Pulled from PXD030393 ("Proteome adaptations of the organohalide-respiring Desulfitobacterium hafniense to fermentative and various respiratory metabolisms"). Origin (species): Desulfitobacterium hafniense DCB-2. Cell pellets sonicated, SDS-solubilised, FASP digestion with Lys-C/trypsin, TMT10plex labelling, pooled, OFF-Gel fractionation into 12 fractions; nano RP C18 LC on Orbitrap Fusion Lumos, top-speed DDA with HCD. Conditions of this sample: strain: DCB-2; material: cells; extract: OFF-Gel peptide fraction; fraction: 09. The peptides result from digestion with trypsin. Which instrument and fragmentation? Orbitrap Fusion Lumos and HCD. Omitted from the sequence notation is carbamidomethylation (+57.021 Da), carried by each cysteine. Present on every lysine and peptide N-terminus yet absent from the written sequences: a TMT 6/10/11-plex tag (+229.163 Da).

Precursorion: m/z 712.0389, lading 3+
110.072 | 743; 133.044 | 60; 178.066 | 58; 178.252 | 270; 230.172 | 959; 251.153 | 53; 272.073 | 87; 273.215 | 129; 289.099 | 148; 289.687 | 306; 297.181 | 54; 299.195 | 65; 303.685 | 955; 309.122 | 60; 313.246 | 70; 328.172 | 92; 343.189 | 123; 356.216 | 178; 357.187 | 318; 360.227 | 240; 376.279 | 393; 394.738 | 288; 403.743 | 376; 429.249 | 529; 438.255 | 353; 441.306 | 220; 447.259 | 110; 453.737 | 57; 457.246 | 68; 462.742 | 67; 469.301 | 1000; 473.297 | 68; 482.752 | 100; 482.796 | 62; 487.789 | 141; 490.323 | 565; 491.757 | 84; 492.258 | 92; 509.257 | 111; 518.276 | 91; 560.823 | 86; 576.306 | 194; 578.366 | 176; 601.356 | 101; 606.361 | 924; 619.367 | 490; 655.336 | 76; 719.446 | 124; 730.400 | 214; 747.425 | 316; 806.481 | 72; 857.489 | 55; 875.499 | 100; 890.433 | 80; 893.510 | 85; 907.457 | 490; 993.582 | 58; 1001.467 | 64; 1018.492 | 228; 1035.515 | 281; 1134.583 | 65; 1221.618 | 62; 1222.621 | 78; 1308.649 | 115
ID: no reliable match